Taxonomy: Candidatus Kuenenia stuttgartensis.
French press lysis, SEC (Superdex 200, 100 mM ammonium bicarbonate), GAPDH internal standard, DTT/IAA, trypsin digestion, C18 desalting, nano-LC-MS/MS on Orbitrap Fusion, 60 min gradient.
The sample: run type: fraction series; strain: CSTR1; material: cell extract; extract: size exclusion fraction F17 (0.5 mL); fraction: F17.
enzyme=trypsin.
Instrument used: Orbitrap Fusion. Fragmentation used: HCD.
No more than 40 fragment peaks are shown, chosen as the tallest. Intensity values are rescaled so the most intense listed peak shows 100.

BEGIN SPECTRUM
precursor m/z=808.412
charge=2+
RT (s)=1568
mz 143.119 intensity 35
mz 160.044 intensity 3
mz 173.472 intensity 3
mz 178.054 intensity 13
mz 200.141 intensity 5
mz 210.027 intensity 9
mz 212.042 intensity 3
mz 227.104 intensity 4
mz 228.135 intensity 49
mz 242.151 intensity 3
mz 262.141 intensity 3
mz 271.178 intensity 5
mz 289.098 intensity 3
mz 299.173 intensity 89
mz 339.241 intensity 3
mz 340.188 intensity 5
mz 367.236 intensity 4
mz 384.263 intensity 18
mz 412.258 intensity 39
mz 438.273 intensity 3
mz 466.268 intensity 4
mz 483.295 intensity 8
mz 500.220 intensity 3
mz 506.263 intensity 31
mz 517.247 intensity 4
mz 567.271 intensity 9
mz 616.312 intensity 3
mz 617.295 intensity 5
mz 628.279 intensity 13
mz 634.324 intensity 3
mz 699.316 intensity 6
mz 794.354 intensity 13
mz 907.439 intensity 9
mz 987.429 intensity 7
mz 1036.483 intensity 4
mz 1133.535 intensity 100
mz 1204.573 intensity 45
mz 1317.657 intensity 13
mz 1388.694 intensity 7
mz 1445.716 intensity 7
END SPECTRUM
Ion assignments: 262.141 -> y2 +DK, 506.263 -> y4 +PF, 634.324 -> y5 +Q, 794.354 -> y6 +C(cam), 907.439 -> y7 +I, 1036.483 -> y8 +E, 1133.535 -> y9 +P, 567.271 -> y9++, 1204.573 -> y10 +A, 1317.657 -> y11 +I, 1388.694 -> y12 +A, 1445.716 -> y13 +G, 228.135 -> b2 +(cam)-LG, 299.173 -> b3 +A, 412.258 -> b4 +I, 483.295 -> b5 +A, 616.312 -> y5-H2O, 617.295 -> y5-NH3, 143.119 -> a1, 200.141 -> a2, 271.178 -> a3, 384.263 -> a4, 227.104 -> int(PE), 242.151 -> int(GAI), 289.098 -> int(C(cam)Q), 340.188 -> int(PEI), 500.220 -> int(PEIC(cam)), 628.279 -> int(PEIC(cam)Q)
Peptide matches:
1) (cam)-LGAIAPEIC(cam)QPFDK: fairly high, 85%
Modified residues: carbamidomethylation on the N-terminus and carbamidomethylation on C9
Molecular formula: C72H114N18O22S
Theoretical neutral mass: 1614.8076 Da
Explained intensity: 90%
Backbone bonds with an ion: 11 of 13
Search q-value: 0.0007
Protein match: 3-oxoacyl-[acyl-carrier-protein] synthase 2 (fabF, Q1Q2X4)
Position in protein: 204-217
Residues the ladder does not order: P11-F12, D13-K14